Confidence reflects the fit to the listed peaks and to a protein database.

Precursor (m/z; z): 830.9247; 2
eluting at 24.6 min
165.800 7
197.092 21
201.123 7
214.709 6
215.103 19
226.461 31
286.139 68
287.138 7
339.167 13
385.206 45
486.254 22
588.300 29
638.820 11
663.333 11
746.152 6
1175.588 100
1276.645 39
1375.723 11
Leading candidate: (ac)-TAAVTPSASAVASDDKK
How sure: high, 90%
Alternatives: none
Theoretical neutral mass: 1659.8315 Da
Share of listed intensity explained: 84%
Bonds covered: 5 of 16
Observed mass: 1659.835 Da
Labelled peaks: {"197.092": "b2-H2O", "201.123": "internal VT", "215.103": "b2", "286.139": "b3", "385.206": "b4", "486.254": "b5", "588.300": "y12^2", "638.820": "y13^2", "663.333": "y6", "1175.588": "y12", "1276.645": "y13", "1375.723": "y14"}

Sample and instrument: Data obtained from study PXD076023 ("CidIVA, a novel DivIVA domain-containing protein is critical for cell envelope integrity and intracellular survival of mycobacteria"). The sample: organism: Mycobacterium smegmatis; material: cell lysate immunoprecipitate; treatment: anti-FLAG pull-down; time: 12 h growth. Proteolysis was carried out with trypsin. The spectra come from orbitrap, and fragmentation was by HCD.